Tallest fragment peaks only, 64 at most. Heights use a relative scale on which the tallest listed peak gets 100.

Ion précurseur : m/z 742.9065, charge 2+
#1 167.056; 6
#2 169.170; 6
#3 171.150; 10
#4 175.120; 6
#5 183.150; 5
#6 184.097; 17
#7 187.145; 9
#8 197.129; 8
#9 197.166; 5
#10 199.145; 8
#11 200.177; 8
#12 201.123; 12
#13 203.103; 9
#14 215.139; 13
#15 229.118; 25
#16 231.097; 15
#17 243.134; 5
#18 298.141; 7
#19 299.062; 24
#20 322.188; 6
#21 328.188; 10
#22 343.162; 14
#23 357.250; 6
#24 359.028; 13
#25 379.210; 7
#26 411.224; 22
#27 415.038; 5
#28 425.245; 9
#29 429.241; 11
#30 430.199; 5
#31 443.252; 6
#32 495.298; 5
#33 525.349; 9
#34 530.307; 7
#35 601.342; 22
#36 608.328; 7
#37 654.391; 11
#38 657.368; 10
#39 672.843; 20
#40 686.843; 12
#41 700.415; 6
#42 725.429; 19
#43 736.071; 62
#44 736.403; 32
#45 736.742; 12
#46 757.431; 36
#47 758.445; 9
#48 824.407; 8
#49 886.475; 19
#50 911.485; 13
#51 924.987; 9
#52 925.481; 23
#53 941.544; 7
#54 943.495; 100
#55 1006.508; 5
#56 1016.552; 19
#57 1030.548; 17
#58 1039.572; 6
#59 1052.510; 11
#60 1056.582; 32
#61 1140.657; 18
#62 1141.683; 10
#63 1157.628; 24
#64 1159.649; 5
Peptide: not identified
Precursor neutral mass: 1483.798 Da

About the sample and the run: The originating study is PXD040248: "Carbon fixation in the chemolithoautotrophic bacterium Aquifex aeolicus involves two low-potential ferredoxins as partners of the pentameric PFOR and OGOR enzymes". This sample is of Aquifex aeolicus origin. Conditions of this sample: strain: VF5; material: cells; medium: SME mineral medium with H2/CO2 and thiosulfate; time: late exponential phase; extract: soluble fraction. For digestion, trypsin was used. Acquisition: HCD on Q Exactive.